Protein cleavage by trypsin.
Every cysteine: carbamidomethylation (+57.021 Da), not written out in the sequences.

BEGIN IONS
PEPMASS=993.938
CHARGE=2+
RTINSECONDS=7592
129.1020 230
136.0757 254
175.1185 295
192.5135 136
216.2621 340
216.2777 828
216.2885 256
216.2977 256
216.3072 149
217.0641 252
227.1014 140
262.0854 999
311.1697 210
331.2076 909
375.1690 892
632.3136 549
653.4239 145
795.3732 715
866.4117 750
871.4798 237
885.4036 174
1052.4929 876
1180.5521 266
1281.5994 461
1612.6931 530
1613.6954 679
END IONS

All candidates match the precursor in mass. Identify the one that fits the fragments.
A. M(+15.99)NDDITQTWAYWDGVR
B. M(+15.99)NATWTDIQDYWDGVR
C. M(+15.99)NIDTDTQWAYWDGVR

C, that is, M(+15.99)NIDTDTQWAYWDGVR. Matched b and y ion counts: 8 for A, 5 for B and 11 for C.

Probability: 0.99
Interpreted peaks:
b2 262.0854
y3 331.2076
b3 375.1690
y8 1052.4929
y7 866.4117
y6 795.3732
y13 isotope 1613.6954
y5 632.3136
y13 1612.6931
y10 1281.5994
y1 175.1185
y9 1180.5521
imm(Y) 136.0757
b3-CH4SO 311.1697